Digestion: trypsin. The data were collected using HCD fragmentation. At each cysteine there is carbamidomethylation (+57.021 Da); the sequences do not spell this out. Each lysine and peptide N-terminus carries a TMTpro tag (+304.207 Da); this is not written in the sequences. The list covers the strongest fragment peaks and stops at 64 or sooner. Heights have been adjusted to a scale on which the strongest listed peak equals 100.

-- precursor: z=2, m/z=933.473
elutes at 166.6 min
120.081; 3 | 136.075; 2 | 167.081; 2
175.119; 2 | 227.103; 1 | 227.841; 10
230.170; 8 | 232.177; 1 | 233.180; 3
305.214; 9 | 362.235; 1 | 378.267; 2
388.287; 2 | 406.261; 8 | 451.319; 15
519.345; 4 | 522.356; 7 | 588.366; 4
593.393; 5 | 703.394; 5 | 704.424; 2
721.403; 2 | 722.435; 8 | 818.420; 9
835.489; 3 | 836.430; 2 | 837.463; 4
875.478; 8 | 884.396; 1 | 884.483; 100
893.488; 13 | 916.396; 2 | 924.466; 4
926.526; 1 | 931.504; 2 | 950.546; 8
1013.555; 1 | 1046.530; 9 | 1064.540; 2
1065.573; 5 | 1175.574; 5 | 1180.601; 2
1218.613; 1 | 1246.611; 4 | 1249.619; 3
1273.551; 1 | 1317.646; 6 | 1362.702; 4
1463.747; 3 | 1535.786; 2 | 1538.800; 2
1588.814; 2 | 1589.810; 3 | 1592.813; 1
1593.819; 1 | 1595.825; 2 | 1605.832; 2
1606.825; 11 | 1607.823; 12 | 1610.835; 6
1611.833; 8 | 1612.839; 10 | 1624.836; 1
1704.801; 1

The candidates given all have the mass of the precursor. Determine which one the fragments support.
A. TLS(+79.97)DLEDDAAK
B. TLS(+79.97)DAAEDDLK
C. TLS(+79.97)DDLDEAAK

TLS(+79.97)DDLDEAAK, candidate C. Count the b and y ions that match: 8 for A, 5 for B and 12 for C.

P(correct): 0.99
Assigned peaks: 884.483 p-H3PO4++, 451.319 y1, 1046.530 b7-H3PO4, 305.214 whole tag, 818.420 b5-H3PO4, 950.546 y6, 406.261 b1, 722.435 y4, 522.356 y2, 1317.646 b10-H3PO4, 1175.574 b8-H3PO4, 593.393 y3, 1065.573 y7, 703.394 b4-H3PO4, 837.463 y5, 519.345 b2, 924.466 p-H2O++, 1362.702 y10-H3PO4, 1246.611 b9-H3PO4, 588.366 b3-H3PO4, 1249.619 y9-H3PO4, 704.424 y4-H2O, 1180.601 y8, 916.396 b5, 378.267 a1, 931.504 b6-H3PO4, 1273.551 b8